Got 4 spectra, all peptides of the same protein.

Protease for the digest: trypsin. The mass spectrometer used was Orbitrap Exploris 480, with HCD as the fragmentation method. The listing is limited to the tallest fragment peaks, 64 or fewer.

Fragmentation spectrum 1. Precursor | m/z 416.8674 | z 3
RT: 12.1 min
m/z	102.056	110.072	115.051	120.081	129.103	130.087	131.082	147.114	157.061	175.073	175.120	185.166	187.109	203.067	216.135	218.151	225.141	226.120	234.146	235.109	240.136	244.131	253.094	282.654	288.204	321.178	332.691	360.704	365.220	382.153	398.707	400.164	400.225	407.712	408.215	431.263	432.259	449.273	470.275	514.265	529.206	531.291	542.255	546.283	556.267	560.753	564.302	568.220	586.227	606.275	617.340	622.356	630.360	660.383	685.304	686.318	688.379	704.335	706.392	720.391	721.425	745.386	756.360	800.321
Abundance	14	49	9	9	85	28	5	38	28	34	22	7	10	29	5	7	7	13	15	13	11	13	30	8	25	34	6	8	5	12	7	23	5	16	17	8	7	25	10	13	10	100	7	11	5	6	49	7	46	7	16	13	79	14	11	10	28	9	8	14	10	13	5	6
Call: HDFEGVDKSSK (99%)
Labelled peaks: 129.103 [y1-H2O], 564.302 [y5], 110.072 [Imm-H], 586.227 [b5], 147.114 [y1], 321.178 [y3], 253.094 [b2], 130.087 [y1-NH3], 449.273 [y4], 400.164 [b3], 234.146 [y2], 102.056 [Imm-E], 720.391 [y7], 382.153 [b3-H2O], 685.304 [b6], 546.283 [y5-H2O], 529.206 [b4], 120.081 [Imm-F], 282.654 [y5++], 431.263 [y4-H2O], 360.704 [y7++], 568.220 [b5-H2O], 225.141 [y4++], 800.321 [b7], 216.135 [y2-H2O], 556.267 [y10++]

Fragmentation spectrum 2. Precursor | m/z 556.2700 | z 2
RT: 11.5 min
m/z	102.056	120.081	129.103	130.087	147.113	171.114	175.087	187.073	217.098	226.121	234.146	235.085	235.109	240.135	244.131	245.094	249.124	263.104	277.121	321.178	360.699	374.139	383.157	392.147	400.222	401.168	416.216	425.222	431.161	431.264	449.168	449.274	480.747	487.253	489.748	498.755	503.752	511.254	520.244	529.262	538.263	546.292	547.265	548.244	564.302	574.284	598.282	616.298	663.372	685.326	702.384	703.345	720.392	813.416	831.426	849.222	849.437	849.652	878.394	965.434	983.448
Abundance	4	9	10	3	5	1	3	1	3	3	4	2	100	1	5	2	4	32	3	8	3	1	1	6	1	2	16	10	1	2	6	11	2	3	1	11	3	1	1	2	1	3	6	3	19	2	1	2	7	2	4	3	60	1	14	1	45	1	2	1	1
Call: DFEGVDKSSK (99%)
Labelled peaks: 235.109 [a2], 720.392 [y7], 849.437 [y8], 263.104 [b2], 564.302 [y5], 416.216 [y8-H2O++], 831.426 [y8-H2O], 498.755 [y9++], 449.274 [y4], 129.103 [y1-H2O], 425.222 [y8++], 120.081 [Imm-F], 321.178 [y3], 663.372 [y6], 449.168 [b4], 392.147 [b3], 547.265 [precursor-H2O++], 147.113 [y1], 244.131 [int DK], 702.384 [y7-H2O], 102.056 [Imm-E], 234.146 [y2], 249.124 [int FE-CO], 277.121 [int FE], 360.699 [y7++], 130.087 [y1-NH3], 546.292 [y5-H2O], 431.264 [y4-H2O], 245.094 [b2-H2O], 401.168 [int EGVD], 878.394 [b8], 400.222 [int GVDK], 965.434 [b9], 431.161 [b4-H2O], 187.073 [int EG], 374.139 [b3-H2O], 489.748 [y9-H2O++]

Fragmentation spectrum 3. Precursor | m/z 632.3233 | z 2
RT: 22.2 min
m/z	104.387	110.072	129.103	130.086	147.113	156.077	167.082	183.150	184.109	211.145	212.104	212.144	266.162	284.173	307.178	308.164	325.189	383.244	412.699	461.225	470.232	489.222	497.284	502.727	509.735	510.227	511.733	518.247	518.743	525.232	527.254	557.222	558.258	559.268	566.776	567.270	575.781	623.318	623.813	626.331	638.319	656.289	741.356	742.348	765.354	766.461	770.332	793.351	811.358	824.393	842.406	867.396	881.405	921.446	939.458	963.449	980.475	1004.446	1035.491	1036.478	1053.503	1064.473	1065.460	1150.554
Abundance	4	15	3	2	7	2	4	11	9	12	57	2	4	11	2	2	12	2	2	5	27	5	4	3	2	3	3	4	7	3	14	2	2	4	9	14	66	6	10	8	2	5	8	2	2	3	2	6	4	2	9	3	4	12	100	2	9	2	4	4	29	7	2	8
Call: IPNPTDENVHK (99%)
Labelled peaks: 939.458 [y8], 575.781 [y10++], 212.104 [int PN], 1053.503 [y9], 470.232 [y8++], 110.072 [Imm-H], 567.270 [y10-NH3++], 527.254 [y9++], 211.145 [b2], 325.189 [b3], 921.446 [y8-H2O], 284.173 [y2], 183.150 [a2], 623.813 [precursor-NH3++], 980.475 [b9], 184.109 [int PN-CO], 842.406 [y7], 566.776 [y10-H2O++], 626.331 [y5], 1150.554 [y10], 741.356 [y6], 518.743 [y9-NH3++], 147.113 [y1], 623.318 [precursor-H2O++], 656.289 [int PTDENV], 461.225 [y8-H2O++], 1036.478 [y9-NH3], 266.162 [y2-H2O], 497.284 [y4], 518.247 [y9-H2O++], 559.268 [b10++], 881.405 [b8], 1035.491 [y9-H2O], 129.103 [y1-H2O], 525.232 [int PNPTD], 638.319 [b6], 308.164 [b3-NH3], 307.178 [b3-H2O], 383.244 [y3], 963.449 [b9-NH3], 130.086 [y1-NH3], 824.393 [y7-H2O], 412.699 [y7-H2O++], 557.222 [int PTDEN]

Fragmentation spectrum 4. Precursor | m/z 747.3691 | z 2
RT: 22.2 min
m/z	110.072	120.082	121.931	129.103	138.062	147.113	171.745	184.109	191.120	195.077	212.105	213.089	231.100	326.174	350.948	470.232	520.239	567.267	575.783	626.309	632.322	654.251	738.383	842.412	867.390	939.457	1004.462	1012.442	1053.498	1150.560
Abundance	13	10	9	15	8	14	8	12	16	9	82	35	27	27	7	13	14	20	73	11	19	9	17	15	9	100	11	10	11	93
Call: ETIPNPTDENVHK (99%)
Labelled peaks: 939.457 [y8], 1150.560 [y10], 212.105 [int PN], 575.783 [y10++], 213.089 [b2-H2O], 231.100 [b2], 326.174 [b3-H2O], 567.267 [y10-NH3++], 632.322 [y11++], 129.103 [y1-H2O], 842.412 [y7], 147.113 [y1], 470.232 [y8++], 110.072 [Imm-H], 184.109 [int PN-CO], 1053.498 [y9]

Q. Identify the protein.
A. L-threonine dehydrogenase (C3Y92_00550, A0A4P6HFU0, Solidesulfovibrio carbinolicus).

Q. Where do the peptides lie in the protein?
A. ETIPNPTDENVHK (71-83), IPNPTDENVHK (73-83), HDFEGVDKSSK (122-132), DFEGVDKSSK (123-132).

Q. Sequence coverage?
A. covered=24; length=393 residues; coverage=6%